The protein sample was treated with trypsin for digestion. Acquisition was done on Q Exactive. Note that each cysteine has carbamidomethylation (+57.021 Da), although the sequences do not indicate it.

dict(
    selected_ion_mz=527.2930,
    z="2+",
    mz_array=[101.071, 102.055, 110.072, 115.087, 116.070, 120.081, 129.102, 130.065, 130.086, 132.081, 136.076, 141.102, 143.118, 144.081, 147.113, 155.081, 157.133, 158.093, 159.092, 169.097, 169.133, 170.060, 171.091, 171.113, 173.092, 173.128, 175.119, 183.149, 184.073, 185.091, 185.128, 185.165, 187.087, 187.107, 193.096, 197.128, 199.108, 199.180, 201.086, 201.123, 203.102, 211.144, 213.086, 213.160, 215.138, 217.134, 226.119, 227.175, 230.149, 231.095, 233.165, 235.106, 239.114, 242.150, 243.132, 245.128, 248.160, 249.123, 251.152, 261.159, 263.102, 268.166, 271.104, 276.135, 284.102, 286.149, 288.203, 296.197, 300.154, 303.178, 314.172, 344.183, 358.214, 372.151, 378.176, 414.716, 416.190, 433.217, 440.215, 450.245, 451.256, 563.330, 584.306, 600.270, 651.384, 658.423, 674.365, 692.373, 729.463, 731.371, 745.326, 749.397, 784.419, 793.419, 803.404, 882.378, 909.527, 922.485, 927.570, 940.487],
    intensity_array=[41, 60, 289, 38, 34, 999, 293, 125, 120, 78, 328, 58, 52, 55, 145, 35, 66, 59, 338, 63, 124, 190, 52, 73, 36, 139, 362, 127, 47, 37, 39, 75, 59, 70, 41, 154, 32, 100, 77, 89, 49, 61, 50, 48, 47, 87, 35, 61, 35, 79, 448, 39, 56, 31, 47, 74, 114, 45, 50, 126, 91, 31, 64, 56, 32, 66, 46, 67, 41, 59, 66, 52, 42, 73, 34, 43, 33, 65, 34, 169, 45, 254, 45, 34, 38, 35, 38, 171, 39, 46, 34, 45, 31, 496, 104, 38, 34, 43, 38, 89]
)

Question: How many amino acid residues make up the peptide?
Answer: Residues: 8.

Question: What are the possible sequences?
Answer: LFTEIFQR, 99%

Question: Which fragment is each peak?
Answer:
imm. Q: 101.071
imm. E: 102.055
imm. F: 120.081
y_1-NH3: 158.093
y_1: 175.119
a_2: 233.165
b_2: 261.159
y_2-NH3: 286.149
y_2: 303.178
internal TEI: 344.183
y_3-NH3: 433.217
y_3: 450.245
y_4: 563.330
y_5-H2O: 674.365
y_5: 692.373
y_6: 793.419
y_7-H2O: 922.485
y_7: 940.487

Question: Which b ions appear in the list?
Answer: b2.

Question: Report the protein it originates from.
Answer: Midasin (NCU06468, Q7RYV1), residues 2026 to 2033.

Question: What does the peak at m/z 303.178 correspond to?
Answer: The m/z 303.178 peak is y_2, meaning the last 2 residues (QR), charge 1+.